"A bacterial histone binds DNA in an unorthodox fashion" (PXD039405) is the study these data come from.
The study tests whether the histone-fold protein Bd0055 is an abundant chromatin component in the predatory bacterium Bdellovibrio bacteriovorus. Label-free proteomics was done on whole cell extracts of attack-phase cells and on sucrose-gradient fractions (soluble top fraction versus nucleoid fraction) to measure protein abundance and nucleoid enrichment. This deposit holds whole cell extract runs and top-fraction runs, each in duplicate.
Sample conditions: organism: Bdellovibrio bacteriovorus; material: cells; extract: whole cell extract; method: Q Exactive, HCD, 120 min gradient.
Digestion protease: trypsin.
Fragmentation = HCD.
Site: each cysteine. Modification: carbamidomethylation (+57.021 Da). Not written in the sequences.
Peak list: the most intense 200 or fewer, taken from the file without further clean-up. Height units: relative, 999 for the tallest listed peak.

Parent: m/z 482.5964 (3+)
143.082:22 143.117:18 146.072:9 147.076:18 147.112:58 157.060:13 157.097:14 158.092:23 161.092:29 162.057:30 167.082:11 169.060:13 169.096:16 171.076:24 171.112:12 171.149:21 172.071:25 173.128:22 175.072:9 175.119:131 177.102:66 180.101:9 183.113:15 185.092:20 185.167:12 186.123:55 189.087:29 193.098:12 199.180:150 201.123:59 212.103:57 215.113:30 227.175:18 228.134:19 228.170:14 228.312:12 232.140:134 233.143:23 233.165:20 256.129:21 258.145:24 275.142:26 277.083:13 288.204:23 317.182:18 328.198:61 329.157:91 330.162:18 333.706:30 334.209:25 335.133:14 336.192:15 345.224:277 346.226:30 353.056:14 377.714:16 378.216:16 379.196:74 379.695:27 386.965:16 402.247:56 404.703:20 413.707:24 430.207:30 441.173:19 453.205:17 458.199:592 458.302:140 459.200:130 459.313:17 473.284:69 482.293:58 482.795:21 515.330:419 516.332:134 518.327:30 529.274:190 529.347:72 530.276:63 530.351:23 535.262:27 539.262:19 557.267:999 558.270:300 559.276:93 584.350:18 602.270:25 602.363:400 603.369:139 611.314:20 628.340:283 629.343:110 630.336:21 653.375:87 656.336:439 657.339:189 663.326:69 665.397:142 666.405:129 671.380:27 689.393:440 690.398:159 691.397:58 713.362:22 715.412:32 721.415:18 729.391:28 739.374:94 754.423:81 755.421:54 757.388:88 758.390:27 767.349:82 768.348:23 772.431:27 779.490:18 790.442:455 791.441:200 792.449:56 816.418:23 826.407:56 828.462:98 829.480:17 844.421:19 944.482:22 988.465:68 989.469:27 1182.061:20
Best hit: RGDEVVTSSGILGR, probability 99%
Mods: none; Monoisotopic mass: 1444.7634 Da; Intensity explained: 77%; Bonds covered: 11 of 13; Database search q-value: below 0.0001; Order taken from the database: R1-D3
Interpreted peaks: 143.117 is int GI-CO | 147.076 is int SS-CO | 157.060 is int SS-H2O | 158.092 is y1-NH3 | 161.092 is int TS-CO | 171.076 is int TS-H2O | 171.112 is int GI | 173.128 is int VT-CO | 175.072 is int SS | 175.119 is y1 | 183.113 is int VT-H2O | 189.087 is int TS | 199.180 is int IL-CO | 201.123 is int VT | 215.113 is y2-NH3 | 227.175 is int IL | 232.140 is y2 | 233.143 is y2 isotope | 258.145 is int SGI | 328.198 is y3-NH3 | 329.157 is b3 | 330.162 is b3 isotope | 336.192 is y7-H2O 2+ | 345.224 is y3 | 346.226 is y3 isotope | 379.196 is b7 2+ | 379.695 is b7 2+ isotope | 413.707 is b8-H2O 2+ | 430.207 is a4 | 441.173 is b4-NH3 | 458.199 is b4 | 459.200 is b4 isotope | 515.330 is y5 | 516.332 is y5 isotope | 529.274 is a5 | 530.276 is a5 isotope | 539.262 is b5-H2O | 557.267 is b5 | 558.270 is b5 isotope | 559.276 is b5 2nd isotope | 584.350 is y6-H2O | 602.363 is y6 | 603.369 is y6 isotope | 628.340 is a6 | 629.343 is a6 isotope | 656.336 is b6 | 657.339 is b6 isotope | 671.380 is y7-H2O | 689.393 is y7 | 690.398 is y7 isotope | 691.397 is y7 2nd isotope | 729.391 is a7 | 739.374 is b7-H2O | 757.388 is b7 | 758.390 is b7 isotope | 772.431 is y8-H2O | 790.442 is y8 | 791.441 is y8 isotope | 792.449 is y8 2nd isotope | 816.418 is a8 | 826.407 is b8-H2O | 844.421 is b8 | 988.465 is b10 | 989.469 is b10 isotope